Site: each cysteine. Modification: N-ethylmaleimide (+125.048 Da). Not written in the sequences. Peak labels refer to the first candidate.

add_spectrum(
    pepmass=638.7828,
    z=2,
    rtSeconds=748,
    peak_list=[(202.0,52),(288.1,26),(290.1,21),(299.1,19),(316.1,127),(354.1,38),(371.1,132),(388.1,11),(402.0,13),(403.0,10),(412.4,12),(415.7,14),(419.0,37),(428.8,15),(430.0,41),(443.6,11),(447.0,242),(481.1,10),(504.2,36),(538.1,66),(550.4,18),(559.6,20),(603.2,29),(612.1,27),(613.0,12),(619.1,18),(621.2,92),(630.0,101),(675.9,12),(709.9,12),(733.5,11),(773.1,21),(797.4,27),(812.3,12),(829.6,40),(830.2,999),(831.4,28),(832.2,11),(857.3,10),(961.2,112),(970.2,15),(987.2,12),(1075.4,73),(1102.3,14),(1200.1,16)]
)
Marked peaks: 290.1 y2 +DR, 504.2 y4 +TI, 830.2 y7 +PND, 961.2 y8 +M, 1075.4 y9 +N, 538.1 y9²⁺, 202.0 b2 +SN, 316.1 b3 +N, 447.0 b4 +M, 773.1 b7 +PND, 430.0 b4-NH3, 288.1 a3, 419.0 a4, 831.4 y7 isotope
Proposed peptide: SNNMPNDTIDR (confidence 0.99)
Chemical formula: C49H81N17O21S
Explained intensity: 70%
Bond coverage: 5 of 10
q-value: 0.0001
Order not shown by the fragments: S1-N2, P5-D7, T8-I9, D10-R11

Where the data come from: The proteins underwent trypsin digestion. MS instrument: Orbitrap Fusion Lumos | fragmentation: CID. Expect fragment mass errors of up to 0.5 m/z.